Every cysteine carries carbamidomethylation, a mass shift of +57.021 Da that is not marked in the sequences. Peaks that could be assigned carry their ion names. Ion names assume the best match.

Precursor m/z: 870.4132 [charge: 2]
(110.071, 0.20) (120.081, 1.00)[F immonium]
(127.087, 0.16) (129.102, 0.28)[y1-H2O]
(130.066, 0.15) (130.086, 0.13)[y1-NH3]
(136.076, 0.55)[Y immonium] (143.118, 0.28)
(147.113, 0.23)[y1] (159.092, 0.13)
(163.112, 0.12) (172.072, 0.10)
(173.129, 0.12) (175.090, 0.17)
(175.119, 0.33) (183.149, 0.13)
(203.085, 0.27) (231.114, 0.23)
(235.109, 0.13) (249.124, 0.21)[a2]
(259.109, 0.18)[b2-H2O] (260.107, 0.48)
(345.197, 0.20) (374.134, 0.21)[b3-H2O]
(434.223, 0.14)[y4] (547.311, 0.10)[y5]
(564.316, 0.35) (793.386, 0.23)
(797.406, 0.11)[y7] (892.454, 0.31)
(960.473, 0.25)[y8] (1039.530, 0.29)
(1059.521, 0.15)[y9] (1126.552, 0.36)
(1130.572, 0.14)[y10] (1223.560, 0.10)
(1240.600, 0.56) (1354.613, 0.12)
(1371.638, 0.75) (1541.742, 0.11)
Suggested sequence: EFDFAAVYSYLDTAK, probability 0.99
Chemical formula: C82H114N16O26
Calculated mass: 1738.8090 Da
Precursor error: +1.6 ppm
Matched intensity: 37%
Bond coverage: 7 of 14
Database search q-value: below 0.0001
Organism: Oryctolagus cuniculus
Precursor neutral mass: 1738.812 Da
Order taken from the database: E1-A5, S9-Y10, D12-A14

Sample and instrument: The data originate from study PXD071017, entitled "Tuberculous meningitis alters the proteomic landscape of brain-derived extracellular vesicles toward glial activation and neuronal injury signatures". The analysed material came from Oryctolagus cuniculus. Conditions of this sample: material: brain-derived extracellular vesicles. The enzyme used for digestion was trypsin. Acquisition instrument: Orbitrap Exploris 240.